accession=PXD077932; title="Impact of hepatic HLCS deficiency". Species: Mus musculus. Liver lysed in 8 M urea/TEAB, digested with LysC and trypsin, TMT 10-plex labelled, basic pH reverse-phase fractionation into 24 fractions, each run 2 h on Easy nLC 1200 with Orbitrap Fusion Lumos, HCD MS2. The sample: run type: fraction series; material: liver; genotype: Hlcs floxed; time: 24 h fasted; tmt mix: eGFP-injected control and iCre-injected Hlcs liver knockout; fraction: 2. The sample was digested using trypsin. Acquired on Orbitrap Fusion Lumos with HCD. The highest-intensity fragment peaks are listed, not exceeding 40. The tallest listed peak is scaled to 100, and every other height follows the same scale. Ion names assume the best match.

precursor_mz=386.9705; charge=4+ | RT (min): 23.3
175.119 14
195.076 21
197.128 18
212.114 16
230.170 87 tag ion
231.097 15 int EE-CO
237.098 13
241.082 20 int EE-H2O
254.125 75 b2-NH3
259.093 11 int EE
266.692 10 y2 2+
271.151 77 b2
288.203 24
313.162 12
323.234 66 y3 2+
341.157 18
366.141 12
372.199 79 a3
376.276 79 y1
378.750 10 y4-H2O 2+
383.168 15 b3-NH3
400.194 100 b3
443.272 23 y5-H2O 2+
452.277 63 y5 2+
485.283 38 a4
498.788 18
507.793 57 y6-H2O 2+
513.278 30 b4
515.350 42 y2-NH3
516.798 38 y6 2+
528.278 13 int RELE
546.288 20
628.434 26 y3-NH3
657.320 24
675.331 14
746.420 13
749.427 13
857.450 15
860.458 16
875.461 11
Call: NRELEEELRK(+229.16)
Probability: 0.99
Could also be: none
Theoretical neutral mass: 1543.8521 Da
Share of listed intensity explained: 77%
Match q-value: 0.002
Protein: C-Jun-amino-terminal kinase-interacting protein 4 (Spag9, Q58A65)
Protein's organism: Mus musculus